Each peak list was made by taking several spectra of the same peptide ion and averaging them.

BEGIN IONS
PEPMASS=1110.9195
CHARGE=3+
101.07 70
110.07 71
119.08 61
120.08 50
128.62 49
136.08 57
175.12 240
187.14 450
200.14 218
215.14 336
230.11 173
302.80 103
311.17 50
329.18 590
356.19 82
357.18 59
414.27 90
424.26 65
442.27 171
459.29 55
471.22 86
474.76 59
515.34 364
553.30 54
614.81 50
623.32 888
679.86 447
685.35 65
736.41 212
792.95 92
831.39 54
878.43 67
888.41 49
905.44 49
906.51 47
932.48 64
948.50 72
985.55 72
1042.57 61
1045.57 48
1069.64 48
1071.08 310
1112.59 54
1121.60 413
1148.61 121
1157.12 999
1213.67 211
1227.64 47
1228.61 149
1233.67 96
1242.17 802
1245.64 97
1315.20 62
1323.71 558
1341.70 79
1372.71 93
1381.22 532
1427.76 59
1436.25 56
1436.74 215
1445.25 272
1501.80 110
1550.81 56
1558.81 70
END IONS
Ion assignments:
175.12,y1+
515.34,y4+
948.50,y8+
474.76,y8++
1245.64,y11+
623.32,y11++
679.86,y12++
736.41,y13++
792.95,y14++
906.51,y16++
985.55,y18++
1042.57,y19++
1071.08,y20++
1121.60,y21++
1157.12,y22++
1213.67,y23++
1242.17,y24++
1323.71,y25++
1381.22,y26++
1445.25,y27++
1501.80,y28++
1558.81,y29++
215.14,b2+
329.18,b3+
442.27,b4+
685.35,b6+
905.44,b8+
1228.61,y11-NH3+
614.81,y11-NH3++
1341.70,y12-NH3+
1112.59,y21-H2O++
1233.67,y24-NH3++
1315.20,y25-NH3++
1372.71,y26-NH3++
1436.25,y27-H2O++
1436.74,y27-NH3++
311.17,b3-H2O+
424.26,b4-H2O+
553.30,b5-NH3+
831.39,b7-NH3+
888.41,b8-NH3+
187.14,a2+
414.27,a4+
230.11,int ATG
356.19,int NLQ
357.18,int LQD
471.22,int NLQD
101.07,Q immonium
120.08,F immonium
136.08,Y immonium
First choice: TLNLQDYGIATGNSANLIILPAENGFDALRR
Posterior probability: 0.99
Runners-up: nothing close
Elemental formula: C146H236N42O47
Theoretical neutral mass: 3329.7368 Da
Share of listed intensity explained: 91%
Cleavages seen: 20 of 30
Residues the ladder does not order: T1-L2, S14-A15, N16-L17, P21-E23, N24-D27, A28-R30

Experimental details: Sample origin: Escherichia coli. The fragments were produced by HCD.